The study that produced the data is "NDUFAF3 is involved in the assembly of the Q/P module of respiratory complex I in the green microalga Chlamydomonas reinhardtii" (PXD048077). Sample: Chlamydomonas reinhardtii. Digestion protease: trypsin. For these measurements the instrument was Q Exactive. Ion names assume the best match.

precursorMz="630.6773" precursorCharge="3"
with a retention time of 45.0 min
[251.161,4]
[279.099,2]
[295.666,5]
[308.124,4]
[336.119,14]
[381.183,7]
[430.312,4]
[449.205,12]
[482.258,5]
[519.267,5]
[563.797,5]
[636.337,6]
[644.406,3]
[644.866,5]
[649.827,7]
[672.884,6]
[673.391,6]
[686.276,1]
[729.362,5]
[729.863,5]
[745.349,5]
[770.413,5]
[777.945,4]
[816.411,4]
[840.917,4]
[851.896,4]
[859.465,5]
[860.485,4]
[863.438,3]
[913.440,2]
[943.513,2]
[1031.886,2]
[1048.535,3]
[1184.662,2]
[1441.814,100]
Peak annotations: 644.406 y_6; 672.884 y_13(2+); 1441.814 y_14; 777.945 y_15(2+); 859.465 y_16(2+); 336.119 b_3; 449.205 b_4; 943.513 b_9; 863.438 b_17-H2O(2+); 308.124 a_3; 279.099 int. DY; 673.391 y_13(2+)+i
Peptide call: GDYIPGIKVDGMDVLAVK
Est. probability: 0.90
Alternatives: none
PTMs: none | Monoisotopic mass: 1888.9968 Da | Precursor mass error: +7.0 ppm | Bond coverage: 6 of 17 | Measured neutral mass: 1889.010 Da | Order not shown by the fragments: G1-D2, G6-V9, D10-M12, D13-K18